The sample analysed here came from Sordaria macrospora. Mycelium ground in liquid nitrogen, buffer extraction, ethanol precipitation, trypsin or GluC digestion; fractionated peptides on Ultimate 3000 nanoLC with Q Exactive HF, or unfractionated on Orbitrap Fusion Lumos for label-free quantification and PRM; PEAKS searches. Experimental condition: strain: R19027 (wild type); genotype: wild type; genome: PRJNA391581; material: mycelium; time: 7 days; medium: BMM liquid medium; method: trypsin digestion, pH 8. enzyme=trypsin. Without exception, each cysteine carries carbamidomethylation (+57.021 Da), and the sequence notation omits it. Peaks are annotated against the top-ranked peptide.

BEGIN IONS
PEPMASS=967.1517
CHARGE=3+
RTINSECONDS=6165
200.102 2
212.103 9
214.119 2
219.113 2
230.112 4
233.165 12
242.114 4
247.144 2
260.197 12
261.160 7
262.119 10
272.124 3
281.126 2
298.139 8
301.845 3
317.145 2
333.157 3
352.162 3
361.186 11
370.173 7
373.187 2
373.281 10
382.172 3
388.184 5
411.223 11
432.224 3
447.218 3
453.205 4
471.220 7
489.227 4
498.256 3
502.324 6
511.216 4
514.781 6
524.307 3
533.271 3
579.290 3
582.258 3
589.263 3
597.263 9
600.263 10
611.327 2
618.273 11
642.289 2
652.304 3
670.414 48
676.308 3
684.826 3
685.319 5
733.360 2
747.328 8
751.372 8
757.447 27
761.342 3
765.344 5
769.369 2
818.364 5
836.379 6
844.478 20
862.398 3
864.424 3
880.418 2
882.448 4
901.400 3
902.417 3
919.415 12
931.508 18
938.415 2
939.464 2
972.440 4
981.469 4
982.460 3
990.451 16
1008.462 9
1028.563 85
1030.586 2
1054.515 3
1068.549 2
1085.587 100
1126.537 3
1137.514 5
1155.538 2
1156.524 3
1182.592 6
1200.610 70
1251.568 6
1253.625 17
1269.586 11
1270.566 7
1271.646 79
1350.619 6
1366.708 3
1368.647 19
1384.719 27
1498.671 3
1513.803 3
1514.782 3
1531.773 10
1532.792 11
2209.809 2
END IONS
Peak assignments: 260.197 y2, 373.281 y3, 502.324 y4, 670.414 y6, 757.447 y7, 844.478 y8, 931.508 y9, 1028.563 y10, 514.781 y10^2, 1085.587 y11, 1200.610 y12, 1271.646 y13, 1384.719 y14, 230.112 b3, 317.145 b4, 388.184 b5, 489.227 b6, 618.273 b7, 765.344 b8, 836.379 b9, 1008.462 b11, 1155.538 b12, 1269.586 b13, 1368.647 b14, 1068.549 y11-17, 1182.592 y12-18, 1253.625 y13-18, 1366.708 y14-18, 1513.803 y15-18, 1514.782 y15-17, 212.103 b3-18, 370.173 b5-18, 471.220 b6-18, 600.263 b7-18, 747.328 b8-18, 818.364 b9-18, 919.415 b10-18, 990.451 b11-18, 1137.514 b12-18, 1251.568 b13-18, 1350.619 b14-18, 1498.671 b15-17, 214.119 int NV, 219.113 int FA, 233.165 int FI-28, 242.114 int GPS, 247.144 int VF, 261.160 int FI, 262.119 int FN, 272.124 int PSS, 298.139 int PAE, 333.157 int AFN, 361.186 int FNV, 411.223 int PAEL, 432.224 int AFNV, 524.307 int PAELI
First choice: ASASATEFATAFNVFIADGPSSSPAELIK (prob. 99%)
Error: +1.6 ppm; Matched intensity: 83%; Bonds covered: 23 of 28; Protein: Cytoskeleton assembly control protein SLA2 (SMACR_05400, A0A8S8ZMF4); Protein positions: 688-716